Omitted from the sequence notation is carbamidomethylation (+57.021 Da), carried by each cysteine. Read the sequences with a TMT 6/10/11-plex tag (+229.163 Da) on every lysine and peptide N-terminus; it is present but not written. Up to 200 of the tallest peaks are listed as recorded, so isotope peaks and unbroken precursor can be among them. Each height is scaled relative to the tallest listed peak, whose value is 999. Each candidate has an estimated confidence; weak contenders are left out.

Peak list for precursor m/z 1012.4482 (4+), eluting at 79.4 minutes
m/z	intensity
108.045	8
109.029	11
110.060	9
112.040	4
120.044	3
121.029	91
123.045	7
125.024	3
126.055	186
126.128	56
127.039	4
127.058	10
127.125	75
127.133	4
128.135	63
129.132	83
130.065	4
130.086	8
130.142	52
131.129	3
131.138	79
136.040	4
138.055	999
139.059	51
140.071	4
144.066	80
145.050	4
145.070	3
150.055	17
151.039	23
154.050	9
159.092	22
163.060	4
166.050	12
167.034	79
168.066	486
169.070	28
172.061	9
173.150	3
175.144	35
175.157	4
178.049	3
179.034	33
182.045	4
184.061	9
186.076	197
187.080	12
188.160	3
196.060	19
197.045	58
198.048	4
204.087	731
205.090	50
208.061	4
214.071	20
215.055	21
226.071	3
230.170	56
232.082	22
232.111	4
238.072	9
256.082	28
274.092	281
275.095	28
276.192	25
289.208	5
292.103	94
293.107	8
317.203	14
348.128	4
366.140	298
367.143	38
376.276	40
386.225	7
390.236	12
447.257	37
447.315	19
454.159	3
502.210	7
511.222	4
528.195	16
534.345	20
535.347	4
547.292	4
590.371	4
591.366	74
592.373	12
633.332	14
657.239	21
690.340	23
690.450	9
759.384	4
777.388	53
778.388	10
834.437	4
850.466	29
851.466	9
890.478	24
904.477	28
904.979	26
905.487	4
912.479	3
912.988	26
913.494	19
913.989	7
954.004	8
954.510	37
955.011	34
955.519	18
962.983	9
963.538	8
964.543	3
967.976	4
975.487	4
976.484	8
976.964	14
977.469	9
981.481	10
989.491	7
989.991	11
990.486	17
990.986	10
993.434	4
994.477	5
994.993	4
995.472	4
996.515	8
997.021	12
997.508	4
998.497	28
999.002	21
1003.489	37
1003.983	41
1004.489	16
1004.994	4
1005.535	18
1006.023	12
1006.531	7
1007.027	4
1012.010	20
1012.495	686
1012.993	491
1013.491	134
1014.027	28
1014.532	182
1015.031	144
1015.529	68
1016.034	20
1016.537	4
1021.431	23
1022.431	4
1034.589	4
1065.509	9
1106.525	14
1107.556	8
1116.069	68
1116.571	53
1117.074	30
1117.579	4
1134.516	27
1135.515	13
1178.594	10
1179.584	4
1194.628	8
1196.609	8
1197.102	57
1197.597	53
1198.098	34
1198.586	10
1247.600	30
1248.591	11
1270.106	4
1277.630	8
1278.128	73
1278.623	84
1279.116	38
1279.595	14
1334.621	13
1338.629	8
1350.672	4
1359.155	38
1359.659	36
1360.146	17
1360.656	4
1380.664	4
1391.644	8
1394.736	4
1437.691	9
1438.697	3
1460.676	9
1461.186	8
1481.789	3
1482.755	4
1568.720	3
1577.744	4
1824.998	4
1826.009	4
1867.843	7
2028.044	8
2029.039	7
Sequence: NSSLCALCVGSAK with an N-glycan of about 2222 Da, composition not settled
Match probability: 90%
Alternatives: none
Precursor neutral mass: 4045.764 Da
Matched peaks: tag reporter (126.13); tag reporter (127.13); tag reporter (127.13); tag reporter (128.14); tag reporter (129.13); tag reporter (130.14); tag reporter (131.14); HexNAc fragment (138.06); HexNAc fragment+i (139.06); HexNAc fragment (144.07); HexNAc fragment+i (145.07); HexNAc-2H2O (168.07); HexNAc-2H2O+i (169.07); HexNAc-H2O (186.08); HexNAc-H2O+i (187.08); HexNAc (204.09); HexNAc+i (205.09); whole tag (230.17); NeuAc-H2O (274.09); NeuAc-H2O+i (275.10); NeuAc (292.10); NeuAc+i (293.11); HexHexNAc (366.14); HexHexNAc+i (367.14); y1 (376.28); y2 (447.32); Hex2HexNAc (528.20); y3 (534.35); y3+i (535.35); y4 (591.37); y4+i (592.37); HexHexNAcNeuAc (657.24); y6 (850.47); y6+i (851.47); Y0^2 (912.99); Y0^2+i (913.49); Y0^2+2i (913.99); Y1^2 (1014.53); Y1^2+i (1015.03); Y1^2+2i (1015.53); Y1^2+3i (1016.03); Y2^2 (1116.07); Y2^2+i (1116.57); Y2^2+2i (1117.07); Y2^2+3i (1117.58); Y3^2 (1197.10); Y3^2+i (1197.60); Y3^2+2i (1198.10); Y4^2 (1278.13); Y4^2+i (1278.62); Y4^2+2i (1279.12); Y5^2 (1359.16); Y5^2+i (1359.66)

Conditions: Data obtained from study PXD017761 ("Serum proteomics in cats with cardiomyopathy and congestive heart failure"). Sample species: Felis catus. The peptides result from digestion with trypsin. Instrument of acquisition: Q Exactive.